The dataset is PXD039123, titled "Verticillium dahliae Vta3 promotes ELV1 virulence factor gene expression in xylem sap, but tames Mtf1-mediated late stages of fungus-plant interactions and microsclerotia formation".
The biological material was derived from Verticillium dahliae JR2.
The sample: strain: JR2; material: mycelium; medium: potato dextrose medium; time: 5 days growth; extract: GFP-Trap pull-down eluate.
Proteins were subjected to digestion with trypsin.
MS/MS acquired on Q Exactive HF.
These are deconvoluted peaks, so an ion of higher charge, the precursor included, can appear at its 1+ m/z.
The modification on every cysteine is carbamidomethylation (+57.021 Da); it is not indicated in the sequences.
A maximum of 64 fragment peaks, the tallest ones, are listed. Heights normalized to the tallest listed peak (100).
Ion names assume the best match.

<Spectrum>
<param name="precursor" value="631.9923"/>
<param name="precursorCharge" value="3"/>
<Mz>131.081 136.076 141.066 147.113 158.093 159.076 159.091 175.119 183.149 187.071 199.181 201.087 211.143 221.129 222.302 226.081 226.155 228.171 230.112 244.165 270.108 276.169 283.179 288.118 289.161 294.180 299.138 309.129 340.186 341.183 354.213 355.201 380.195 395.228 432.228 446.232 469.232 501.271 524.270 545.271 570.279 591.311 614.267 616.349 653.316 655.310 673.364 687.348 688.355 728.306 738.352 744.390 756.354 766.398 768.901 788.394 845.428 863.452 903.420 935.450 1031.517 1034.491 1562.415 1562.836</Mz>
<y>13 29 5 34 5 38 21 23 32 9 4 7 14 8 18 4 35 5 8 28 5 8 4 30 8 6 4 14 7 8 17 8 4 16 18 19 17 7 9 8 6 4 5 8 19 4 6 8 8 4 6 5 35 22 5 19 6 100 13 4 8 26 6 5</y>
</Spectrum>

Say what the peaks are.
131.081 [a2], 141.066 [b2-H2O], 147.113 [y1], 159.076 [b2], 183.149 [internal PL-CO], 187.071 [internal GE], 201.087 [internal EA], 211.143 [internal PL], 226.155 [internal PK], 270.108 [b3-H2O], 276.169 [y2-H2O], 288.118 [b3], 294.180 [y2], 340.186 [internal PLE], 341.183 [internal PKD], 354.213 [internal AGPK], 395.228 [y3], 432.228 [y7++], 469.232 [internal PLEE], 524.270 [y4], 570.279 [internal PLEET], 616.349 [internal PKDFK], 653.316 [y5], 738.352 [b8-H2O], 756.354 [b8], 766.398 [y6], 863.452 [y7], 903.420 [b9], 1031.517 [b10]

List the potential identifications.
TGEAGPKDFKPLEETFK
Certainty: 0.99

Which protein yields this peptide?
Nitroreductase domain-containing protein (BJF96_g9253, A0A2J8DG38), residues 185 to 201.

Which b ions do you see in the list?
b2, b3, b8, b9 and b10.